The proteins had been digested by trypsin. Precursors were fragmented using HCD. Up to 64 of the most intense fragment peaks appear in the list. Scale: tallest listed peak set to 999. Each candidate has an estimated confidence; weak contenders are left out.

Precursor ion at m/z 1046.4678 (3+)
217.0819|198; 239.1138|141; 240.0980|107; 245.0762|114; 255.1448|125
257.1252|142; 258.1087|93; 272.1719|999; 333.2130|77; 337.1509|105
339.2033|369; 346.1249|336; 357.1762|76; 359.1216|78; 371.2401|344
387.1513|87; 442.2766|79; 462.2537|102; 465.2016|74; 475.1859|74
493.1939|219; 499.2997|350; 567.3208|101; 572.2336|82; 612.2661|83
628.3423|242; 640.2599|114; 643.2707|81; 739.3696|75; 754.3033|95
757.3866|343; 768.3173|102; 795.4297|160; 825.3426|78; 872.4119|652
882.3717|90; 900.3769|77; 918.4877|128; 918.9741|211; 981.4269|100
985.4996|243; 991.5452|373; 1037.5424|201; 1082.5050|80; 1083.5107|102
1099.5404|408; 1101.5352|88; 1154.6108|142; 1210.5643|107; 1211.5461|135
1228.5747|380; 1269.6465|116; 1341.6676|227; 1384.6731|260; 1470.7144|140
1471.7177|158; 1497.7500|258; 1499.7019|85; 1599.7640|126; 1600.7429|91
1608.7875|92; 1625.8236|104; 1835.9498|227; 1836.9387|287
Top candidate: TDEFFQGGVDDQAQEELENLDEEGAVPR, 0.99
Theoretical neutral mass: 3136.3745 Da | Bond coverage: 21 of 27 | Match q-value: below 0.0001 | Residues whose order the peaks leave open: T1-D2, D10-Q14, P27-R28
Marked peaks: b2 (217.0819), internal-QE-H2O (240.0980), internal-DE (245.0762), y2-NH3 (255.1448), internal-QE (258.1087), y2 (272.1719), b3 (346.1249), internal-LEN (357.1762), internal-DDQ (359.1216), y3 (371.2401), internal-QEE (387.1513), y4 (442.2766), a4 (465.2016), b4-H2O (475.1859), b4 (493.1939), y5 (499.2997), a5 (612.2661), y6 (628.3423), b5 (640.2599), y7-H2O (739.3696), y7 (757.3866), b6 (768.3173), b7 (825.3426), y8 (872.4119), b8 (882.3717), b9 (981.4269), y9 (985.4996), y10-NH3 (1082.5050), y10-NH3 13C (1083.5107), y10 (1099.5404), y11-H2O (1210.5643), y11-NH3 (1211.5461), y11 (1228.5747), y12 (1341.6676), y13 (1470.7144), y13 13C (1471.7177), y14 (1599.7640)
Another precursor seems to contribute: QQPLQLDDYPVSFVESVK [z=2] - b2 (257.1252), y3 (333.2130), y4 (462.2537), y7 (795.4297), y9 (991.5452), y10 (1154.6108), y11 (1269.6465), b12 (1384.6731), y13 (1497.7500), y16 (1835.9498)